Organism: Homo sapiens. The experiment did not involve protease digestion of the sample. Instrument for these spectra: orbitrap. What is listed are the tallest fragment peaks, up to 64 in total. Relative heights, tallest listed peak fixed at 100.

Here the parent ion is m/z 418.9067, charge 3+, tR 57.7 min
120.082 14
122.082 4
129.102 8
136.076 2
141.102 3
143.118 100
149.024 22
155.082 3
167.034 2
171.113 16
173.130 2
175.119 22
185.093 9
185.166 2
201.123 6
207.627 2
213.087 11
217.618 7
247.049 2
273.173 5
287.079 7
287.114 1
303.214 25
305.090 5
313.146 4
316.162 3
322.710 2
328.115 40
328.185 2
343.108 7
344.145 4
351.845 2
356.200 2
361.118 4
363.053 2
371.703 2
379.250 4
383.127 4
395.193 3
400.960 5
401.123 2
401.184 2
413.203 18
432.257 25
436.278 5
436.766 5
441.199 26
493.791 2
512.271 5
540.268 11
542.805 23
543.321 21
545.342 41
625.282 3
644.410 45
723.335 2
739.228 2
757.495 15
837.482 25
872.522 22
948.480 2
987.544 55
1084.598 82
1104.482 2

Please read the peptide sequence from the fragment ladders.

Precursor m/z 418.9067 at 3+ works out to 1253.698 Da neutral mass.

Take water plus a proton (19.018) as the start and read the y series from the C-terminus:
y1 175.119: +156.101 = R
y2 303.214: +128.095 = K
y3 432.257: +129.043 = E
y4 545.342: +113.085 = L/I
y5 644.410: +99.068 = V
y6 757.495: +113.085 = L/I
y7 872.522: +115.027 = D
y8 987.544: +115.022 = D
y9 1084.598: +97.054 = P
Taking the last y ion from MH+ leaves 170.11 = a mass that would fit A + V, or G + L/I

So far the sequence reads (170.11 Da)PDDLVLEKR, with masses in place of the unread parts. Mass does not tell L from I, so L stands for either.

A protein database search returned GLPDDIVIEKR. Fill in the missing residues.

Gap 170.11 -> GL (170.106)
Calculated mass 1253.698 Da; observed 1253.698 Da.

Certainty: 0.99
Peak identities:
143.118: a2
171.113: b2
175.119: y1
185.093: int. PD-28
207.627: y3-18^2
213.087: int. PD
273.173: y4^2
303.214: y2
322.710: y5^2
328.115: int. PDD
328.185: int. DIV
344.145: int. DDI
379.250: y6^2
432.257: y3
436.766: y7^2
441.199: int. LPDD
540.268: int. PDDIV
542.805: y9^2
545.342: y4
644.410: y5
757.495: y6
872.522: y7
987.544: y8
1084.598: y9